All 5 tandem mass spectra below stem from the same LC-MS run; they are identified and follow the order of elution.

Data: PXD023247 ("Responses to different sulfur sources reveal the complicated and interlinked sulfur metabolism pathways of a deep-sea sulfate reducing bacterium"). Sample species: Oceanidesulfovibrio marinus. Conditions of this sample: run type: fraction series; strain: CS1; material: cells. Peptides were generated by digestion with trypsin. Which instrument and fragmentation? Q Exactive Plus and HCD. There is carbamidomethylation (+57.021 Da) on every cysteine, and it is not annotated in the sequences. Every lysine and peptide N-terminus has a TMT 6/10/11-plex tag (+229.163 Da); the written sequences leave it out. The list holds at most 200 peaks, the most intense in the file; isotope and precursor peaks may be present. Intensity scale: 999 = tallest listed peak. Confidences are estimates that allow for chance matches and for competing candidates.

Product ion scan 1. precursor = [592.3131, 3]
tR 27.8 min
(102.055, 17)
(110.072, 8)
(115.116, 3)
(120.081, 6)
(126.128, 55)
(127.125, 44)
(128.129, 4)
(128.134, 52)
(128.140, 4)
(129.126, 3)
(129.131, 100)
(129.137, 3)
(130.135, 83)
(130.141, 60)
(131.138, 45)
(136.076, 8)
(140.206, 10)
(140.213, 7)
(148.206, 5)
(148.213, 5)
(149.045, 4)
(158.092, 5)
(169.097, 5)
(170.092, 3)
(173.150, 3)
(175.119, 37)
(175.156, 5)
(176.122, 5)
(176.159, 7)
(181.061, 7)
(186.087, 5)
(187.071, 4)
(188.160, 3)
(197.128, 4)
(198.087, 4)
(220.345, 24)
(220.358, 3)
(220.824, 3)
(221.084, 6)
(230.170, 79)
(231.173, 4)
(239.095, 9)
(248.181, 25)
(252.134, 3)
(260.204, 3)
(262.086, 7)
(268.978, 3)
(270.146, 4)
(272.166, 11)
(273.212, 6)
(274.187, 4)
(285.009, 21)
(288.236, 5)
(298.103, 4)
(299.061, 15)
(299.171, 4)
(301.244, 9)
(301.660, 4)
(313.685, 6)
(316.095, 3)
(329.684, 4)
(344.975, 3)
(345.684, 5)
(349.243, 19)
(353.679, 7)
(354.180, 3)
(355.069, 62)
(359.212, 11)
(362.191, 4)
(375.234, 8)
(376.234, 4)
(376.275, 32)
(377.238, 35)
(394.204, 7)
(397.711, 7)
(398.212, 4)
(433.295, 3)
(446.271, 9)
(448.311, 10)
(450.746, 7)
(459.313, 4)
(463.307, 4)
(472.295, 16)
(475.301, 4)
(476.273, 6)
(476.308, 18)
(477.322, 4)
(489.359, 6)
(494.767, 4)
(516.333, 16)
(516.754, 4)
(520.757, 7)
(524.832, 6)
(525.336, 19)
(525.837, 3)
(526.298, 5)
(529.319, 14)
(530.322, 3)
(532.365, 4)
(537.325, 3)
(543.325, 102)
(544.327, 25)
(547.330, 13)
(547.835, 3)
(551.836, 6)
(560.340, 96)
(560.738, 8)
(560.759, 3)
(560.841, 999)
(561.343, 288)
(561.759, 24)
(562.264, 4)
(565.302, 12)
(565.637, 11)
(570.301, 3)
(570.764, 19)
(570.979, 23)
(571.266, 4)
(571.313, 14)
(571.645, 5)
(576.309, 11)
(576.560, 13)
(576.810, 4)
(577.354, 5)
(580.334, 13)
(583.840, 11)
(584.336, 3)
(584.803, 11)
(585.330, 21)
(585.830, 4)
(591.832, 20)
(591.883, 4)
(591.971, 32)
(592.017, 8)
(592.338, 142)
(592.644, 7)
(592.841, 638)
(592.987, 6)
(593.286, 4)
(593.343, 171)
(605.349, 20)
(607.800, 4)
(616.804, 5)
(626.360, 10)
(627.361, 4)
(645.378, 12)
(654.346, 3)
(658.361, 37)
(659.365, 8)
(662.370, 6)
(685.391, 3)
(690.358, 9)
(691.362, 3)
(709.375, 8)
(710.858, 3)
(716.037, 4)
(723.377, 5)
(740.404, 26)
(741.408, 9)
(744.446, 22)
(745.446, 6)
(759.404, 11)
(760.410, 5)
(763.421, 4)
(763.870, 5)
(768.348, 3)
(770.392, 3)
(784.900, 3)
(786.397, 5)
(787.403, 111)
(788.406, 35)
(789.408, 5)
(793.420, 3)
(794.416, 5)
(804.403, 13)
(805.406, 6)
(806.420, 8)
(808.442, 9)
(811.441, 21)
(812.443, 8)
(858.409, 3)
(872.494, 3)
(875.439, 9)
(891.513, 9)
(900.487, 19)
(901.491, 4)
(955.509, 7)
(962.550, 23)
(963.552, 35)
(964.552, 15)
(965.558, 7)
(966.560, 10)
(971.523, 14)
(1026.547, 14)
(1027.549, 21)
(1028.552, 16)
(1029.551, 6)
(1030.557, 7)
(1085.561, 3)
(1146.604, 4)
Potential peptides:
- EIGEEIANM(ox)PATVR | 0.99
Modified residues: oxidation on M9
Protein's organism: Oceanidesulfovibrio marinus
Precursor neutral mass: 1773.917 Da
Assigned peaks: 175.12 (y(1)), 274.19 (y(2)), 375.23 (y(3)), 446.27 (y(4)), 543.33 (y(5)), 272.17 (y(5)++), 690.36 (y(6)), 345.68 (y(6)++), 804.40 (y(7)), 875.44 (y(8)), 494.77 (y(9)++), 359.21 (b(1)), 472.30 (b(2)), 529.32 (b(3)), 658.36 (b(4)), 787.40 (b(5)), 900.49 (b(6)), 971.52 (b(7)), 1085.56 (b(8)), 158.09 (y(1)-NH3), 526.30 (y(5)-NH3), 626.36 (y(6)-CH4SO), 313.69 (y(6)-CH4SO++), 740.40 (y(7)-CH4SO), 786.40 (y(7)-H2O), 811.44 (y(8)-CH4SO), 858.41 (y(8)-NH3), 759.40 (a(5)), 872.49 (a(6)), 570.98 (p-CH4SO+++), 102.06 (Imm-E), 230.17 (cleaved tag), 126.13 (reporter), 127.13 (reporter), 128.13 (reporter), 128.13 (reporter), 128.14 (reporter), 129.13 (reporter), 129.13 (reporter), 129.14 (reporter), 130.14 (reporter), 130.14 (reporter), 131.14 (reporter), 176.12 (y(1) iso1), 231.17 (cleaved tag iso1), 376.23 (y(3) iso1), 530.32 (b(3) iso1), 544.33 (y(5) iso1), 571.31 (p-CH4SO+++ iso1), 571.65 (p-CH4SO+++ iso2), 627.36 (y(6)-CH4SO iso1), 659.37 (b(4) iso1), 691.36 (y(6) iso1), 741.41 (y(7)-CH4SO iso1), 760.41 (a(5) iso1), 788.41 (b(5) iso1), 789.41 (b(5) iso2), 805.41 (y(7) iso1), 812.44 (y(8)-CH4SO iso1), 901.49 (b(6) iso1)

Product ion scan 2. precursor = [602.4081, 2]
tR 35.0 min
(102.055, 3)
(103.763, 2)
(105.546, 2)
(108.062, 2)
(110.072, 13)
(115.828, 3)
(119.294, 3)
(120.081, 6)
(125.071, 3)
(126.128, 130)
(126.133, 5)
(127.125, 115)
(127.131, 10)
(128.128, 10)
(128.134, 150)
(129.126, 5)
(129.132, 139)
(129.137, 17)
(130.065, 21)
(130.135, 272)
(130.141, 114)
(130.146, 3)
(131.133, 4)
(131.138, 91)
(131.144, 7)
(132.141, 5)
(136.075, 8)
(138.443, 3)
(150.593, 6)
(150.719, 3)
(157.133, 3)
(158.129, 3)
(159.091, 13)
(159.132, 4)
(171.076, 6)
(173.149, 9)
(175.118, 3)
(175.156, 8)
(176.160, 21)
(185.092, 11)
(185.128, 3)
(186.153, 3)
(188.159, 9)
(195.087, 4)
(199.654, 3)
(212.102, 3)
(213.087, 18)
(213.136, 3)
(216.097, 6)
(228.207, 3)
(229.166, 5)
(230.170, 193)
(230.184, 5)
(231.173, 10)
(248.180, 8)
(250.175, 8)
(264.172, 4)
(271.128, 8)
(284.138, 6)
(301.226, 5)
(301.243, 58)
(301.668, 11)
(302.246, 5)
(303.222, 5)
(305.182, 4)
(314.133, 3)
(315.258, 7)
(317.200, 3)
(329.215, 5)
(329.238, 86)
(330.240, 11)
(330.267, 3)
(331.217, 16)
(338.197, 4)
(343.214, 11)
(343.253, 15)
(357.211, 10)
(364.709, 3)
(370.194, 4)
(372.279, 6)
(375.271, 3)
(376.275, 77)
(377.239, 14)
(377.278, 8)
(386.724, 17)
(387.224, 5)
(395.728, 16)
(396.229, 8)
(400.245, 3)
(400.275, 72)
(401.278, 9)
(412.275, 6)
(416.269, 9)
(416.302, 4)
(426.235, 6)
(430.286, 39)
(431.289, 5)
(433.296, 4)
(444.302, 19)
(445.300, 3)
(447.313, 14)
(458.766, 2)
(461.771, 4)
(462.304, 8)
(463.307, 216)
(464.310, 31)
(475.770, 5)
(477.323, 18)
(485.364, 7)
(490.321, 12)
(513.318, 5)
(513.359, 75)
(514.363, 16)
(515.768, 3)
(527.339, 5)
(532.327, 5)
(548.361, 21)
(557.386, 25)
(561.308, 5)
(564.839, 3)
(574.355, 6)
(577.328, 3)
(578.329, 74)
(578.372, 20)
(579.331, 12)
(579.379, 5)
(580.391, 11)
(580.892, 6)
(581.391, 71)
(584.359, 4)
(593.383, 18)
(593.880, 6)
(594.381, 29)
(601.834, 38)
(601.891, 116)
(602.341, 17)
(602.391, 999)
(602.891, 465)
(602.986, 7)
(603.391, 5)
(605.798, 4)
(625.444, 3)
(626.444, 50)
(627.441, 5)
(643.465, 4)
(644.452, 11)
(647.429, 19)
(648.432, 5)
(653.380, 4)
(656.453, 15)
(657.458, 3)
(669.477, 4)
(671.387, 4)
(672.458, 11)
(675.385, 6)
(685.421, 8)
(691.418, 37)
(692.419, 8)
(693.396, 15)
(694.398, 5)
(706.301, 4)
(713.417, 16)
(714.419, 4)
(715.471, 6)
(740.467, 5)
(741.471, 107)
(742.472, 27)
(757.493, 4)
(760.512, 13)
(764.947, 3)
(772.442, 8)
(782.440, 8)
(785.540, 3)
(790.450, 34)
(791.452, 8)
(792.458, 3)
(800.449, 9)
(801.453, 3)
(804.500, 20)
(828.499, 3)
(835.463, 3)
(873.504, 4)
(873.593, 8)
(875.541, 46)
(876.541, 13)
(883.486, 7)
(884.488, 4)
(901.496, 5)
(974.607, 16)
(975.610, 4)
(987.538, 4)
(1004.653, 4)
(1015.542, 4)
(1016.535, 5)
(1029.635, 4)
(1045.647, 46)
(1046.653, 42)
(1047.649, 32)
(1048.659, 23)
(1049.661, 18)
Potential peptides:
- TLLVTAK | 0.90
Modified residues: only the fixed ones
Precursor neutral mass: 1202.802 Da
Assigned peaks: 376.28 (y(1)), 447.31 (y(2)), 548.36 (y(3)), 647.43 (y(4)), 760.51 (y(5)), 873.59 (y(6)), 331.22 (b(1)), 444.30 (b(2)), 557.39 (b(3)), 656.45 (b(4)), 757.49 (b(5)), 430.29 (y(2)-NH3), 303.22 (a(1)), 416.30 (a(2)), 230.17 (cleaved tag), 126.13 (reporter), 126.13 (reporter), 127.13 (reporter), 127.13 (reporter), 128.13 (reporter), 128.13 (reporter), 129.13 (reporter), 129.13 (reporter), 129.14 (reporter), 130.14 (reporter), 130.14 (reporter), 130.15 (reporter), 131.13 (reporter), 131.14 (reporter), 131.14 (reporter), 132.14 (reporter iso1), 231.17 (cleaved tag iso1), 377.28 (y(1) iso1), 431.29 (y(2)-NH3 iso1), 648.43 (y(4) iso1), 657.46 (b(4) iso1)

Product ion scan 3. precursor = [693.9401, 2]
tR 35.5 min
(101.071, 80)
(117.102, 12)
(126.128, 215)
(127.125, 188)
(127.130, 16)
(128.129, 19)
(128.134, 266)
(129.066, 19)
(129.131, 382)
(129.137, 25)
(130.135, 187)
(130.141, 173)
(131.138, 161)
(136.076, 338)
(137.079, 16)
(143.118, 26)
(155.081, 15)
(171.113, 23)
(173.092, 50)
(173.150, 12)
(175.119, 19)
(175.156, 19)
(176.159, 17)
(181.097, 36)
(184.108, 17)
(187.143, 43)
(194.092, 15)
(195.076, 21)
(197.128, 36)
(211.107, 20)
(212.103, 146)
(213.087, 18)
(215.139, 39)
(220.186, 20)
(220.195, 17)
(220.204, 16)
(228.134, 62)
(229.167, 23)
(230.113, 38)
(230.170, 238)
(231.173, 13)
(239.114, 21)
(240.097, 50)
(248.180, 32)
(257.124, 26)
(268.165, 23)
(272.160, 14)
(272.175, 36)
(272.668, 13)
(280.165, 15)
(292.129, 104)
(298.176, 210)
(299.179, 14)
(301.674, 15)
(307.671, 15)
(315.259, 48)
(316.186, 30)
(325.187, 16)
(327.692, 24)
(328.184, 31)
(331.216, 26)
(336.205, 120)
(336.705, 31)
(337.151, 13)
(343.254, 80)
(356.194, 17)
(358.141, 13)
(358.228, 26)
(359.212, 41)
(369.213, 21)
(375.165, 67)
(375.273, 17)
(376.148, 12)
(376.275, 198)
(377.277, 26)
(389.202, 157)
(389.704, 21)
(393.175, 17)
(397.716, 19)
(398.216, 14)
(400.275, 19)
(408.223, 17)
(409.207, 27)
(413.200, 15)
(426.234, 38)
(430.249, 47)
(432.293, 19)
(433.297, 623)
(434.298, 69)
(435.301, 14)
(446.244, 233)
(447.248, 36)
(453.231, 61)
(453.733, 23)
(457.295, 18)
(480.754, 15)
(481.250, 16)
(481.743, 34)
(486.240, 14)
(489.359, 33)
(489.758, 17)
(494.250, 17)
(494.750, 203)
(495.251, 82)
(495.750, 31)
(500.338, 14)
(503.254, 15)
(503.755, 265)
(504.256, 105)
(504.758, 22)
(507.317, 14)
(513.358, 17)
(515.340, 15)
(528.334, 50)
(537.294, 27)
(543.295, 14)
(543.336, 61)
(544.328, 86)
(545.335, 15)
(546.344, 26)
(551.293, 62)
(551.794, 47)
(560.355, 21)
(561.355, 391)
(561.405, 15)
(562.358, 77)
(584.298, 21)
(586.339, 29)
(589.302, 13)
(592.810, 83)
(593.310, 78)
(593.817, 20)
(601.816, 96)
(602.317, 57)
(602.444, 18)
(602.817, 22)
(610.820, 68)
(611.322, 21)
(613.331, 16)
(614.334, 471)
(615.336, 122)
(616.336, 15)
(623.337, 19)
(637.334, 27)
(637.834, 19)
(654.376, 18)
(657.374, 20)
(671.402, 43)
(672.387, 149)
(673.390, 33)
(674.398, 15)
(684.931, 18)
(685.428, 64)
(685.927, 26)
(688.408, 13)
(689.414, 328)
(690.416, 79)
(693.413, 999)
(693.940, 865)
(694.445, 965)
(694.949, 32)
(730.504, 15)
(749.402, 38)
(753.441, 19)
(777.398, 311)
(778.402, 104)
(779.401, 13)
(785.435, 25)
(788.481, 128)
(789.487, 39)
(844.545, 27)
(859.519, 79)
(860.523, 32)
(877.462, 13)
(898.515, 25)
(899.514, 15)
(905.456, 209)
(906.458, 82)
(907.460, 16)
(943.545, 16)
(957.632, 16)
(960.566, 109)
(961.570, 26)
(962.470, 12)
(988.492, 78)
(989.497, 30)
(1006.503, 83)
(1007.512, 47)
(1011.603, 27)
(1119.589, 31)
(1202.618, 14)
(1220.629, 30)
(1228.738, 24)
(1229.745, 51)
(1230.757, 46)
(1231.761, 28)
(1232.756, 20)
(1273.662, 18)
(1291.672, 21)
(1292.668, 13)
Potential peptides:
- EAINQIIK | 0.90
Modified residues: only the fixed ones
Precursor neutral mass: 1385.866 Da
Assigned peaks: 376.28 (y(1)), 489.36 (y(2)), 602.44 (y(3)), 730.50 (y(4)), 844.55 (y(5)), 957.63 (y(6)), 359.21 (b(1)), 430.25 (b(2)), 543.34 (b(3)), 657.37 (b(4)), 785.44 (b(5)), 898.52 (b(6)), 1011.60 (b(7)), 331.22 (a(1)), 515.34 (a(3)), 684.93 (p-H2O++), 685.43 (p-NH3++), 693.94 (p++), 101.07 (Imm-Q), 230.17 (cleaved tag), 126.13 (reporter), 127.13 (reporter), 127.13 (reporter), 128.13 (reporter), 128.13 (reporter), 129.13 (reporter), 129.14 (reporter), 130.14 (reporter), 130.14 (reporter), 131.14 (reporter), 231.17 (cleaved tag iso1), 377.28 (y(1) iso1), 685.93 (p-NH3++ iso1), 694.45 (p++ iso1), 694.95 (p++ iso2), 899.51 (b(6) iso1)
Apparently also in the isolation window: TDPAYQTLTAVQQGK, charge 3, m/z 693.72; its peaks: 433.30 (y(2)), 446.24 (b(2)), 543.30 (b(3)), 561.36 (y(3)), 614.33 (b(4)), 689.41 (y(4)), 777.40 (b(5)), 788.48 (y(5)), 859.52 (y(6)), 905.46 (b(6)), 960.57 (y(7)), 1006.50 (b(7)), 1119.59 (b(8)), 1220.63 (b(9)), 1291.67 (b(10))

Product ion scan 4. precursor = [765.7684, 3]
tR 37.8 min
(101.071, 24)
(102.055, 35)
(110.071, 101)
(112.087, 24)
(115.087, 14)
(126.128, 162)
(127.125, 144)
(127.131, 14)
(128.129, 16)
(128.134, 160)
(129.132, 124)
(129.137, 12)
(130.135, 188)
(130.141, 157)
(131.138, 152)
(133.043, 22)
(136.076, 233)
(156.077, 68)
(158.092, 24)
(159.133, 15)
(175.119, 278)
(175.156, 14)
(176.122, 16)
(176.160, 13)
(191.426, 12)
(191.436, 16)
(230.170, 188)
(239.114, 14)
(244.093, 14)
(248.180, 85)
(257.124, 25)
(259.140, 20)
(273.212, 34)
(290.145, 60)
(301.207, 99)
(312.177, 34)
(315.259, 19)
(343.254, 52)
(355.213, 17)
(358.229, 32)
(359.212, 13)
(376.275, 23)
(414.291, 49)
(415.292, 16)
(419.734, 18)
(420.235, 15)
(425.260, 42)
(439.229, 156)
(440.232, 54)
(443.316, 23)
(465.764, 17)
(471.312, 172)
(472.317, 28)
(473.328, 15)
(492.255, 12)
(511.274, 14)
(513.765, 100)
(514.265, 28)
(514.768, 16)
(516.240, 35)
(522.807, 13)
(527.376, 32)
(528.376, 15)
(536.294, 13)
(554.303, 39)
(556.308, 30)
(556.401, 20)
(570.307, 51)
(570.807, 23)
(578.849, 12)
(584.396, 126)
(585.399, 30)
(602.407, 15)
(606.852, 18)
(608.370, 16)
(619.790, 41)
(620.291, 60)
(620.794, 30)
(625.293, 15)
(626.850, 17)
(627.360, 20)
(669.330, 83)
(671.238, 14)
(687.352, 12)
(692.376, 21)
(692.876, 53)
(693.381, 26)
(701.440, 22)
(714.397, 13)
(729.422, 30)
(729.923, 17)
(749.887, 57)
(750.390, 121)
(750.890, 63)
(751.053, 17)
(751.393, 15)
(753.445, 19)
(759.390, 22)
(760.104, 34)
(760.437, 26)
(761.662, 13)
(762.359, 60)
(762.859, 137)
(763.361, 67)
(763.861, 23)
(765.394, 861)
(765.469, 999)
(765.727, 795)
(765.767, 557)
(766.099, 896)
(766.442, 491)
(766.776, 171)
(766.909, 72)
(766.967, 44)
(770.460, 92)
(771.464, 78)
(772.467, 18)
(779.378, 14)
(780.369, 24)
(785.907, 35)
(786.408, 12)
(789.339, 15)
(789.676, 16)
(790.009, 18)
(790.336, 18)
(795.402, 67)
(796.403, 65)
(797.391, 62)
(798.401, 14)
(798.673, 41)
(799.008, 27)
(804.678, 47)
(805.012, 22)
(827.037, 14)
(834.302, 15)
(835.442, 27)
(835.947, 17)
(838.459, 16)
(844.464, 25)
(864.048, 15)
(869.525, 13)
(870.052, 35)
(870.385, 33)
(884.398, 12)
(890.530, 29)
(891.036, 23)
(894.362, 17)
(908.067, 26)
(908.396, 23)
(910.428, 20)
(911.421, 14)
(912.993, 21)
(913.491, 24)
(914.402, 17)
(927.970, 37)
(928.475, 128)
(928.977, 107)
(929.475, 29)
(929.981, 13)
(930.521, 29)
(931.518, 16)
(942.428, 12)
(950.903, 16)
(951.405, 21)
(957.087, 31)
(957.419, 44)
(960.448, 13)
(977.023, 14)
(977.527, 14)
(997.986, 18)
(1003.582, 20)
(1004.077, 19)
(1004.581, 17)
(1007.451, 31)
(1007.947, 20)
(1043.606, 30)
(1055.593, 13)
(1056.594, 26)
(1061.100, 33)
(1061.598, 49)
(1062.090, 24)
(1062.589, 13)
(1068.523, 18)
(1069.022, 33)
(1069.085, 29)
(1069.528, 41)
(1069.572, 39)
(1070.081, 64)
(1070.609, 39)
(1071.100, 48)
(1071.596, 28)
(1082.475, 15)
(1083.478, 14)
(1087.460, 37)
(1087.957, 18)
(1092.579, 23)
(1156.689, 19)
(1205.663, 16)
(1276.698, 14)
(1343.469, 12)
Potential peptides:
- LQHTEMGLLLGKPEDR | 0.99
Modified residues: only the fixed ones
Protein's organism: Oceanidesulfovibrio marinus
Precursor neutral mass: 2294.283 Da
Assigned peaks: 175.12 (y(1)), 290.15 (y(2)), 516.24 (y(4)), 930.52 (y(6)), 465.76 (y(6)++), 1043.61 (y(7)), 1156.69 (y(8)), 578.85 (y(8)++), 729.42 (y(11)++), 844.46 (y(13)++), 912.99 (y(14)++), 977.02 (y(15)++), 343.25 (b(1)), 471.31 (b(2)), 608.37 (b(3)), 355.21 (b(4)++), 838.46 (b(5)), 419.73 (b(5)++), 513.77 (b(7)++), 570.31 (b(8)++), 626.85 (b(9)++), 890.53 (b(12)++), 1003.58 (b(14)++), 1061.10 (b(15)++), 158.09 (y(1)-NH3), 315.26 (a(1)), 443.32 (a(2)), 765.77 (p+++), 101.07 (Imm-Q), 102.06 (Imm-E), 110.07 (Imm-H), 112.09 (Imm-R-NH3), 230.17 (cleaved tag), 126.13 (reporter), 127.13 (reporter), 127.13 (reporter), 128.13 (reporter), 128.13 (reporter), 129.13 (reporter), 129.14 (reporter), 130.14 (reporter), 130.14 (reporter), 131.14 (reporter), 176.12 (y(1) iso1), 420.24 (b(5)++ iso1), 472.32 (b(2) iso1), 514.27 (b(7)++ iso1), 514.77 (b(7)++ iso2), 570.81 (b(8)++ iso1), 729.92 (y(11)++ iso1), 766.10 (p+++ iso1), 891.04 (b(12)++ iso1), 913.49 (y(14)++ iso1), 931.52 (y(6) iso1), 977.53 (y(15)++ iso1), 1004.08 (b(14)++ iso1), 1004.58 (b(14)++ iso2), 1061.60 (b(15)++ iso1), 1062.09 (b(15)++ iso2), 1062.59 (b(15)++ iso3)
Apparently also in the isolation window: AILQDVADRGDDAVADYTR, charge 3, m/z 765.06; its peaks: 414.29 (b(2)), 439.23 (y(3)), 527.38 (b(3)), 625.29 (y(5)), 770.46 (b(5)), 795.40 (y(7)), 869.53 (b(6)), 910.43 (y(8)), 1055.59 (b(8)), 1082.48 (y(10))

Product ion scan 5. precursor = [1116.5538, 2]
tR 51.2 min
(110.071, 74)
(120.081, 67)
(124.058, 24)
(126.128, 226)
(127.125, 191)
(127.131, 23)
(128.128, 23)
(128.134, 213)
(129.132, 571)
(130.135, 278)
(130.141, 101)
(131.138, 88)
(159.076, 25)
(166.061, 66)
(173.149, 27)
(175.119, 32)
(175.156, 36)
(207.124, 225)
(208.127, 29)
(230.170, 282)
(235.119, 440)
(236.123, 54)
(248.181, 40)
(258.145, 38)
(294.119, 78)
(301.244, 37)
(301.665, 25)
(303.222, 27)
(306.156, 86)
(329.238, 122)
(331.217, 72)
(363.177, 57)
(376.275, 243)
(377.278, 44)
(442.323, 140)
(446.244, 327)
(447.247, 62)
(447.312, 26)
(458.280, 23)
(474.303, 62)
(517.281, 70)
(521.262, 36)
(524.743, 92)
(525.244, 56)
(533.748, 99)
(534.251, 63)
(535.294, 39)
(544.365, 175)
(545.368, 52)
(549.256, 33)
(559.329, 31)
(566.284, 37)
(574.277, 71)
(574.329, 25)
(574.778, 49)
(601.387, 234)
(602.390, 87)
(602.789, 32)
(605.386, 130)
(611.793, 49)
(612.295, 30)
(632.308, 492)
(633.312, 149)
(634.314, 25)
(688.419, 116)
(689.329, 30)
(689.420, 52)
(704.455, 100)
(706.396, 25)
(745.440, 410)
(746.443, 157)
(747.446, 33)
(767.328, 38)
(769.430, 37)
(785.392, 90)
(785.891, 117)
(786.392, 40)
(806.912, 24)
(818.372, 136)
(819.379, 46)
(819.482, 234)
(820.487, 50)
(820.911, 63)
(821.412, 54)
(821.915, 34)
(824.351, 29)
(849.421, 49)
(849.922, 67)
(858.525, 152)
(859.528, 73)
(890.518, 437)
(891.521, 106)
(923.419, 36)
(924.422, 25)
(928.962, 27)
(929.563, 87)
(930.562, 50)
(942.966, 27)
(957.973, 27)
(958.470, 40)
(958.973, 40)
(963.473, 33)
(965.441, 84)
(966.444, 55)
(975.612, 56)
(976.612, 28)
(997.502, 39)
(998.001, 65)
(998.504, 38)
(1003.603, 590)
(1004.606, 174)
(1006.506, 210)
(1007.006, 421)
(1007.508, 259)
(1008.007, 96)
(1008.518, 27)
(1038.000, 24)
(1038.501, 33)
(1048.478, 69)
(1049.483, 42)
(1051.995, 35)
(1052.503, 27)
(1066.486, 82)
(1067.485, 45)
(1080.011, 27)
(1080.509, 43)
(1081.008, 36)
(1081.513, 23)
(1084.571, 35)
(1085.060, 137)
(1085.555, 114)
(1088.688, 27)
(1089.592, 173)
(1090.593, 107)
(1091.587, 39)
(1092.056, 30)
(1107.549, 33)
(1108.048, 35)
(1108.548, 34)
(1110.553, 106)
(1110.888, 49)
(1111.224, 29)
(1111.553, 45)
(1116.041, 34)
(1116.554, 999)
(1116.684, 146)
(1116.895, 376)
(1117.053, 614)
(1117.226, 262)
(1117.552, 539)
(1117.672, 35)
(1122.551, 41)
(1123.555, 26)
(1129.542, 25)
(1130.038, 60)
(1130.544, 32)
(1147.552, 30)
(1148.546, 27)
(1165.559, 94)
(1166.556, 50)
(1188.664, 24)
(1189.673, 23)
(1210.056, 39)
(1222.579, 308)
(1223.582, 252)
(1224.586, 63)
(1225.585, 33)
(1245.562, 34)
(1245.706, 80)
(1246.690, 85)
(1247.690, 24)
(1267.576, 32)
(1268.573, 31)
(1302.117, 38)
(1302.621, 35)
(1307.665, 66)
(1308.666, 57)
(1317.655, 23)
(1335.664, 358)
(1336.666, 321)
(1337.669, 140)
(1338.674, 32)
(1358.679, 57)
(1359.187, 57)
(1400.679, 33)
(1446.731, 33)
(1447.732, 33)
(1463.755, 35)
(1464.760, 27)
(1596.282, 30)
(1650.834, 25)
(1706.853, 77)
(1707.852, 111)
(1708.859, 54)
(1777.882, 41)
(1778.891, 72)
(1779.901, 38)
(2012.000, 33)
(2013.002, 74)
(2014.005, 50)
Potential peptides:
- TDIFETADAESFSDLVSR | 0.90
Modified residues: only the fixed ones
Precursor neutral mass: 2231.093 Da
Assigned peaks: 175.12 (y(1)), 474.30 (y(4)), 1110.55 (y(10)), 331.22 (b(1)), 446.24 (b(2)), 559.33 (b(3)), 706.40 (b(4)), 1122.55 (b(8)), 303.22 (a(1)), 1107.55 (p-H2O++), 1116.55 (p++), 120.08 (Imm-F), 230.17 (cleaved tag), 126.13 (reporter), 127.13 (reporter), 127.13 (reporter), 128.13 (reporter), 128.13 (reporter), 129.13 (reporter), 130.14 (reporter), 130.14 (reporter), 131.14 (reporter), 447.25 (b(2) iso1), 1108.05 (p-H2O++ iso1), 1108.55 (p-H2O++ iso2), 1111.55 (y(10) iso1), 1117.05 (p++ iso1), 1117.55 (p++ iso2), 1123.56 (b(8) iso1)